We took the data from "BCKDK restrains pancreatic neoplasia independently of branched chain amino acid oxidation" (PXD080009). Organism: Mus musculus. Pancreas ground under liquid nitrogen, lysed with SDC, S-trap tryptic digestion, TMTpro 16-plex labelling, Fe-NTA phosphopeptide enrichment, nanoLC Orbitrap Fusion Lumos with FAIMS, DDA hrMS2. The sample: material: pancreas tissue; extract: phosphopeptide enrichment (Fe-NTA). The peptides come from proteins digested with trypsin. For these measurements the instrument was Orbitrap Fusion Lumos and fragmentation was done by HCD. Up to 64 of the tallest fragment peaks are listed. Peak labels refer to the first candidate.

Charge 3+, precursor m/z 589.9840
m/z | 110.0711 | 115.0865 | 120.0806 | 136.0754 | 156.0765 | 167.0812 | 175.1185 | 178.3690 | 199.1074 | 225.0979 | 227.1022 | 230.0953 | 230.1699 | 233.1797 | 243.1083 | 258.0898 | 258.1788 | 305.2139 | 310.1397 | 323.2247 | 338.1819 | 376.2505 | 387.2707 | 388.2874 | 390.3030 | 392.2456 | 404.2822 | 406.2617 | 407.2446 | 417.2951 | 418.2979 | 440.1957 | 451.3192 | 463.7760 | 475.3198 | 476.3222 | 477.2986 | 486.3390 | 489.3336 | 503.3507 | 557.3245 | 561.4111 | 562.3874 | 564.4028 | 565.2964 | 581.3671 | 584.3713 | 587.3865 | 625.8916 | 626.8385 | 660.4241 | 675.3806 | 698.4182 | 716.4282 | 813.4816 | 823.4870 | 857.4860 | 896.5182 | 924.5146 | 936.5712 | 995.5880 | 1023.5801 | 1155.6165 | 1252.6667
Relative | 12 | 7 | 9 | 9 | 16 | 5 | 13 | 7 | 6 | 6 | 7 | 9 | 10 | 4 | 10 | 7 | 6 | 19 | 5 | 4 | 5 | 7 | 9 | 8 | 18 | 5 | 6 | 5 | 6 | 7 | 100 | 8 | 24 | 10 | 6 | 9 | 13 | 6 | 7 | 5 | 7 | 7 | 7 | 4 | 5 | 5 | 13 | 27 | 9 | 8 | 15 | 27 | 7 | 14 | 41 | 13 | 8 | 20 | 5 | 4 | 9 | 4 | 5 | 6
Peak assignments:
175.1185  y1+
387.2707  y3+
486.3390  y4+
587.3865  y5+
716.4282  y6+
813.4816  y7+
407.2446  y7++
418.2979  b1+
675.3806  b3+
698.4182  y6-H2O+
896.5182  y8-H3PO4+
995.5880  y9-H3PO4+
1155.6165  y10-H3PO4+
1252.6667  y11-H3PO4+
626.8385  y11-H3PO4++
857.4860  b5-H3PO4+
390.3030  a1+
557.3245  precursor-H3PO4+++
199.1074  int. PE-CO
227.1022  int. PE
230.0953  int. PC[Carbamidomethyl]-CO
258.0898  int. PC[Carbamidomethyl]
305.2139  tag ion
Possible identities:
* [TMTpro]-IPC[Carbamidomethyl]VT[Phospho]PETVVIR - confident, 99%
Molecular formula: C69[13C]7H132N17[15N]2O24PS | Precursor error: -1.4 ppm | Neutral mass: 1766.930 Da | Residues whose order the peaks leave open: P2-C3, V4-T5, V10-I11